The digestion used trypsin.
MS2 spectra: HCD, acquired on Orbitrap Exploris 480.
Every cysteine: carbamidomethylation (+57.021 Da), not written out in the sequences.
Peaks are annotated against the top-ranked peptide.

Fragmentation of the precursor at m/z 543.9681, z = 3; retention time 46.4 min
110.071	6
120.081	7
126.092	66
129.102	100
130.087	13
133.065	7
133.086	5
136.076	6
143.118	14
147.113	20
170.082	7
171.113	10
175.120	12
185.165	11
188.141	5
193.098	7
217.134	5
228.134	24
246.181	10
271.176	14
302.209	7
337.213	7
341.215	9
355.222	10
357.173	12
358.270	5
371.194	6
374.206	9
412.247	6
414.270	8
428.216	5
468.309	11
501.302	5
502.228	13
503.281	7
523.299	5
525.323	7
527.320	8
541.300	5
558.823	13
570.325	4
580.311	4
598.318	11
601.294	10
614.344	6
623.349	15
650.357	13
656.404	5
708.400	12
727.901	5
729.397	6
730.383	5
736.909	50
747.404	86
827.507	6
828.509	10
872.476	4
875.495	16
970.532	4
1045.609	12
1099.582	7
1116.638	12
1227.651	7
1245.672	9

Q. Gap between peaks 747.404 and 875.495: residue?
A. A difference of 128.091 is observed; it matches lysine (K), residue mass 128.095.

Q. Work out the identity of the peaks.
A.
ion	m/z
y1-H2O	129.102
y6	747.404
y1	147.113
y7	875.495
y11^2	623.349
a2	143.118
y1-NH3	130.087
PFEQ internal	502.228
y5	650.357
y10^2	558.823
y10	1116.638
y9	1045.609
b2	171.113
y2	246.181
PFEQV internal	601.294
y6^2	374.206
y11	1245.672
y11-H2O	1227.651
immonium F	120.081
y4	503.281
y6-H2O	729.397
EAGL internal	371.194
y11-H2O^2	614.344
y9^2	523.299
y12^2	730.383

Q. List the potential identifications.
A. LGK[+86.0004]EAGLKPFEQVK (99%)

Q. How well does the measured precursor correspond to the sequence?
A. +3.1 ppm, based on a calculated m/z of 543.9664.

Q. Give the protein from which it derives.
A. Long-chain-fatty-acid--CoA ligase 1 (Acsl1, P41216), residues 642 to 655.

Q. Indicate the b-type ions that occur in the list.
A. b2.